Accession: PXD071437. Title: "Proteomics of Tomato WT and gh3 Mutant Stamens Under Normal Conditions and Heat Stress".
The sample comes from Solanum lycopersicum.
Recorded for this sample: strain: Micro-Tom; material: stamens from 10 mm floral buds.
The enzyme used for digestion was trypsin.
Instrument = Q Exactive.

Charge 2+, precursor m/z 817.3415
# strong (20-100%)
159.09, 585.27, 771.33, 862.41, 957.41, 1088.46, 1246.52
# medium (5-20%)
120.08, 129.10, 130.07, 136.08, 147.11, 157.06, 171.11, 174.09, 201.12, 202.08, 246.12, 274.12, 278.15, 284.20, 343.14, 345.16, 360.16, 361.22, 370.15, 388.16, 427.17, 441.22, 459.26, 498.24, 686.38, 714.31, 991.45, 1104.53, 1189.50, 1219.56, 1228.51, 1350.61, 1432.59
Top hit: NSWGTMWGESGYMK (prob. 99%)
Chemical formula: C72H100N18O22S2 | Theoretical neutral mass: 1632.6701 Da | Error: -1.0 ppm | Bond coverage: 12 of 13 | Protein match: Cysteine protease (LOC101257785, A0A3Q7HEI9) | Neutral mass: 1632.668 Da | Residues the ladder does not order: N1-S2
Annotation:
imm(W)	159.09
y7+	771.33
y8+	957.41
y11+	1246.52
y5+	585.27
y9+	1088.46
a2+	174.09
b2+	202.08
b3+	388.16
y2+	278.15
b3-H2O+	370.15
y10+	1189.50
y11-H2O+	1228.51
y4+	498.24
y1+	147.11
y6+	714.31
imm(Y)	136.08
y1-H2O+	129.10
int(WGT)	345.16
y12+	1432.59
b4-H2O+	427.17
int(SW-CO)	246.12
y3+	441.22
int(SW)	274.12